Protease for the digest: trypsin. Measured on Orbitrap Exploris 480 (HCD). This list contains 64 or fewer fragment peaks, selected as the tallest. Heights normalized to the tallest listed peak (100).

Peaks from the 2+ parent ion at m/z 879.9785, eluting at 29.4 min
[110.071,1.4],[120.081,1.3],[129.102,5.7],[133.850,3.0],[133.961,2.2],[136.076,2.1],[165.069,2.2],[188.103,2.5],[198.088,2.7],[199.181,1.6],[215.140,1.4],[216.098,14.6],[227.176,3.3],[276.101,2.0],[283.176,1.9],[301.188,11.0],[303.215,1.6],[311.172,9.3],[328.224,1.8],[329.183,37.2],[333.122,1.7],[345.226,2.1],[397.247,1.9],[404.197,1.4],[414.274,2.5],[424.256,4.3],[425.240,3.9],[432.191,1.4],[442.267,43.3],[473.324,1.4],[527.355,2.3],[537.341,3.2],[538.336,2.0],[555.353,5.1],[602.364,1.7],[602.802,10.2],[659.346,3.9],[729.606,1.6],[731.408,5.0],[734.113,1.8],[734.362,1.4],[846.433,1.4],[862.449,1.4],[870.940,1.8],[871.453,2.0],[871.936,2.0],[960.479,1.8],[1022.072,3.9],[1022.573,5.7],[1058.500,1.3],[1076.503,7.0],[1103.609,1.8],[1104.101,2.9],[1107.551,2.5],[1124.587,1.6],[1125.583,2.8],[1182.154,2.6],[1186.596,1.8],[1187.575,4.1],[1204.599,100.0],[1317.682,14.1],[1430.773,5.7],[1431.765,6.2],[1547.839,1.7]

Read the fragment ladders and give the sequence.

At charge 2+, a precursor m/z of 879.9785 gives a neutral mass of 1757.942 Da.

With water plus a proton (19.018) as the starting point, the y ladder from the C-terminus reads:
y2 303.215: +284.197 = a gap that may be K + R (this step gives no order)
y4 473.324: +170.109 = a gap that may be A + V, or G + L/I (this step gives no order)
y5 602.364: +129.040 = E
y6 731.408: +129.044 = E
y7 846.433: +115.025 = D
y8 960.479: +114.046 = N
y9 1107.551: +147.072 = F
y10 1204.599: +97.048 = P
y11 1317.682: +113.083 = L/I
y12 1430.773: +113.091 = L/I
From the final y ion to the whole peptide (MH+): 328.18 = residues left unassigned

Here is the b series, read from the N-terminus and starting from a proton (1.007):
b2 216.098: +215.091 = a gap that may be N + T, or Q + S (this step gives no order)
b3 329.183: +113.085 = L/I
b4 442.267: +113.084 = L/I
b5 555.353: +113.086 = L/I

Partial sequence: [215.091]LLLPFNDEE[170.109][284.197]. L = Leu or Ile.

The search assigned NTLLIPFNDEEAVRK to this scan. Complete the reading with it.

- NT: calculated 215.091, observed 215.091
- AV: calculated 170.106, observed 170.109
- RK: calculated 284.196, observed 284.197
Its calculated mass is 1757.931 Da, and the precursor gives 1757.942.

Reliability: 0.99
Assignments:
- y2, 303.22
- y4, 473.32
- y5, 602.36
- y6, 731.41
- y7, 846.43
- y8, 960.48
- y9, 1107.55
- y10, 1204.60
- y10++, 602.80
- y11, 1317.68
- y11++, 659.35
- y12, 1430.77
- b2, 216.10
- b3, 329.18
- b4, 442.27
- b5, 555.35
- y1-H2O, 129.10
- y10-H2O, 1186.60
- y10-NH3, 1187.58
- b2-H2O, 198.09
- b3-H2O, 311.17
- b4-H2O, 424.26
- b4-NH3, 425.24
- b5-H2O, 537.34
- a2, 188.10
- a3, 301.19
- a4, 414.27
- a5, 527.36
- precursor-NH3++, 871.45
- LL-CO internal, 199.18
- TL internal, 215.14
- LL internal, 227.18
- TLL internal, 328.22
- Imm-F, 120.08
- y12 isotope, 1431.77